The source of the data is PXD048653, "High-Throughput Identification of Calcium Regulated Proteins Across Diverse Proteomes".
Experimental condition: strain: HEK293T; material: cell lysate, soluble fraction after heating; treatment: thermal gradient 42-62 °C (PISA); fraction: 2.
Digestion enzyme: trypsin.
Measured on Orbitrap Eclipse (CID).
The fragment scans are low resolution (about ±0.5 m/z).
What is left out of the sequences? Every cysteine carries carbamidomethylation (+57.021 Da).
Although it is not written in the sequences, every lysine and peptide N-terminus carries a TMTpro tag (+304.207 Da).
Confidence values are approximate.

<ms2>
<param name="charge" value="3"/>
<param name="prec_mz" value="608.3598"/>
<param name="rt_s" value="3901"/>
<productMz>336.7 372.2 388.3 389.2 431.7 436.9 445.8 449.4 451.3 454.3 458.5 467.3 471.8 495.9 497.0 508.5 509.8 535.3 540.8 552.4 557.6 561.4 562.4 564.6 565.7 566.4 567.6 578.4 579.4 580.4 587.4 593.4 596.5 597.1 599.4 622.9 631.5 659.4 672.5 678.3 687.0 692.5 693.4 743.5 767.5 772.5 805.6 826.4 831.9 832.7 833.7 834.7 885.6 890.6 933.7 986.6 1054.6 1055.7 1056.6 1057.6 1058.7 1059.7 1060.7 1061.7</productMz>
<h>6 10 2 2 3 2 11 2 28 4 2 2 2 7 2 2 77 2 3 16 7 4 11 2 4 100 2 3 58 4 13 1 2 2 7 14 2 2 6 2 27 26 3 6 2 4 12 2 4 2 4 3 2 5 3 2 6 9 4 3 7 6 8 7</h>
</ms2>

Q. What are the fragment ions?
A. 336.7 [b3++], 372.2 [b4++], 445.8 [b5++], 451.3 [y1], 509.8 [b6++], 535.3 [b2], 540.8 [y6++], 561.4 [y2-H2O], 562.4 [y2-NH3], 566.4 [b7++], 579.4 [y2], 580.4 [y2 isotope], 622.9 [b8++], 672.5 [b3], 687.0 [b9++], 692.5 [y3], 693.4 [y3 isotope], 743.5 [b4], 805.6 [y4], 890.6 [b5], 933.7 [y5]

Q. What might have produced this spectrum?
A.
1) TEHAFQLIQK (0.99)